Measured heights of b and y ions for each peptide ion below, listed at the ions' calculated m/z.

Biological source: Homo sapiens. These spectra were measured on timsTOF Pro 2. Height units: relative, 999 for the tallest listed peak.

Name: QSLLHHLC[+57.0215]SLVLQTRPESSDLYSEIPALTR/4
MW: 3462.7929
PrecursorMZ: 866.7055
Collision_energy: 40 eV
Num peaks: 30
279.17 416 y5^2
329.18 210 b3
443.75 353 y8^2
460.29 216 y4
538.77 216 b9^2
557.34 999 y5
579.32 127 b5
581.83 180 y10^2
595.31 353 b10^2
644.85 330 b11^2
670.42 370 y6
765.42 513 b13^2
799.47 246 y7
829.47 200 b7
886.50 163 y8
893.99 400 b15^2
917.47 127 y16^2
967.99 203 y17^2
1032.02 253 y18^2
1049.56 213 y9
1076.53 326 b9
1088.57 253 y19^2
1151.58 280 b20^2
1162.65 196 y10
1189.61 236 b10
1208.13 273 b21^2
1289.66 130 b22^2
1397.70 240 b24^2
1454.24 306 b25^2
1529.83 293 b13

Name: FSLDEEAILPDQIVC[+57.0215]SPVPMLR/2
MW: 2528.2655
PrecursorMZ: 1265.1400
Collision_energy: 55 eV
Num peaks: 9
516.30 226 y4
792.34 999 b7
799.45 169 y7
905.43 155 b8
959.48 72 y8
1018.51 439 b9
1058.55 273 y9
1511.77 32 y13
1624.85 208 y14

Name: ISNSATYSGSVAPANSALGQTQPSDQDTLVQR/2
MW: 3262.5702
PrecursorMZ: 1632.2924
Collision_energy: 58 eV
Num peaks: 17
402.25 856 y3
473.24 722 b5
515.33 767 y4
616.38 598 y5
731.40 473 y6
737.35 553 b7
859.46 990 y7
881.40 687 b9
968.43 847 b10
1061.52 633 y9
1067.50 616 b11
1138.54 981 b12
1158.57 803 y10
1286.63 446 y11
1387.68 705 y12
1420.67 999 b15
1572.76 535 y14

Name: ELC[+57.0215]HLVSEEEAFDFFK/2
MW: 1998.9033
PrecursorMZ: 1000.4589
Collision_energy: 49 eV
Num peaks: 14
403.16 605 b3
441.25 718 y3
540.22 427 b4
556.28 578 y4
653.31 999 b5
752.38 713 b6
968.45 642 b8
1032.47 119 y8
1097.49 248 b9
1248.54 513 y10
1297.57 270 b11
1347.61 454 y11
1444.64 151 b12
1460.69 491 y12

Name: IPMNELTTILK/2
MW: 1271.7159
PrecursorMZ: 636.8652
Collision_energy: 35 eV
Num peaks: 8
474.33 895 y4
575.38 441 y5
688.46 402 y6
817.50 175 y7
900.45 688 b8
931.55 999 y8
1062.59 700 y9
1159.64 370 y10

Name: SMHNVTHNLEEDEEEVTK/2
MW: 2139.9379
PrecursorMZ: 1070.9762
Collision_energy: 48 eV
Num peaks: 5
470.18 428 b4
569.25 856 b5
978.43 738 y8
1034.48 999 b9
1471.65 595 y12

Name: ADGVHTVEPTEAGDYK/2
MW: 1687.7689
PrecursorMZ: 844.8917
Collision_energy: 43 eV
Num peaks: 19
244.09 410 b3
310.18 870 y2
480.22 618 b5
482.22 471 y4
553.26 612 y5
581.27 999 b6
680.34 713 b7
682.30 539 y6
783.35 370 y7
809.38 600 b8
880.40 253 y8
906.43 281 b9
1007.48 466 b10
1009.45 483 y9
1108.52 331 y10
1136.52 544 b11
1209.56 286 y11
1346.62 309 y12
1379.61 264 b14

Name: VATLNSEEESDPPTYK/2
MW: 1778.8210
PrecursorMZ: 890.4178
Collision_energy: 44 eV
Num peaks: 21
272.16 400 b3
310.18 296 y2
385.24 388 b4
411.22 192 y3
499.29 284 b5
508.28 268 y4
586.32 416 b6
605.33 999 y5
715.36 129 b7
720.36 410 y6
807.39 145 y7
844.40 340 b8
936.43 186 y8
973.45 189 b9
1065.47 236 y9
1175.51 123 b11
1194.52 315 y10
1272.56 170 b12
1281.55 340 y11
1395.59 32 y12
1609.72 161 y14

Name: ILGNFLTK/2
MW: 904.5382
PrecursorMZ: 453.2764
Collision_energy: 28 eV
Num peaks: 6
284.20 233 b3
398.24 303 b4
508.31 245 y4
622.36 167 y5
679.38 999 y6
792.46 245 y7